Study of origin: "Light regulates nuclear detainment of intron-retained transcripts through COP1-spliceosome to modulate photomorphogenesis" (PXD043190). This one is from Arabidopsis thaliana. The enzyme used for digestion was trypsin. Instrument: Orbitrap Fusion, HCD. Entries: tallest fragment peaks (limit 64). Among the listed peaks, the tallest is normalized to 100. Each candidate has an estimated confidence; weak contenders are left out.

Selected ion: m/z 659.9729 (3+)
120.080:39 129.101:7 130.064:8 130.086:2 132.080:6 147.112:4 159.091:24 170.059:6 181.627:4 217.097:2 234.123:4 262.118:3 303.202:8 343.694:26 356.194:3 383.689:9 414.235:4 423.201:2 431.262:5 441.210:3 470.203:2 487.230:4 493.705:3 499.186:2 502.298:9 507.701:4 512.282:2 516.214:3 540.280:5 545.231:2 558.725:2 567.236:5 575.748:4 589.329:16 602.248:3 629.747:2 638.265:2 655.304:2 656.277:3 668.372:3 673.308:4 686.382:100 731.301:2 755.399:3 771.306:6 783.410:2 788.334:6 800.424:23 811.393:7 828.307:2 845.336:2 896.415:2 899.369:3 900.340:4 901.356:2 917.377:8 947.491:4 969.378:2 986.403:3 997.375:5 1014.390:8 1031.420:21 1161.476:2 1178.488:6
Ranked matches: {"WGDKWDENFNPSAQGVK": "very high, 99%"}
Modifications: none | Theoretical neutral mass: 1976.9017 Da | Precursor mass error: -2.4 ppm | Bond coverage: 13 of 16 | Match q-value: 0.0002 | Neutral mass: 1976.897 Da | Order not shown by the fragments: G2-K4, G15-V16
Annotation: 120.080 immonium F | 129.101 y1-H2O | 130.086 y1-NH3 | 147.112 y1 | 159.091 immonium W | 234.123 int. NF-CO | 262.118 int. NF | 303.202 y3 | 343.694 y7^2 | 356.194 int. AQGV | 414.235 y4-NH3 | 431.262 y4 | 441.210 int. PSAQG | 470.203 b4-NH3 | 487.230 b4 | 502.298 y5 | 507.701 b8-NH3^2 | 516.214 b8^2 | 540.280 int. PSAQGV | 545.231 int. DKWD | 589.329 y6 | 655.304 b5-H2O | 656.277 b5-NH3 | 668.372 y7-H2O | 673.308 b5 | 686.382 y7 | 771.306 b6-NH3 | 788.334 b6 | 800.424 y8 | 896.415 y16^2 | 899.369 b7-H2O | 917.377 b7 | 947.491 y9 | 1014.390 b8-NH3 | 1031.420 b8 | 1178.488 b9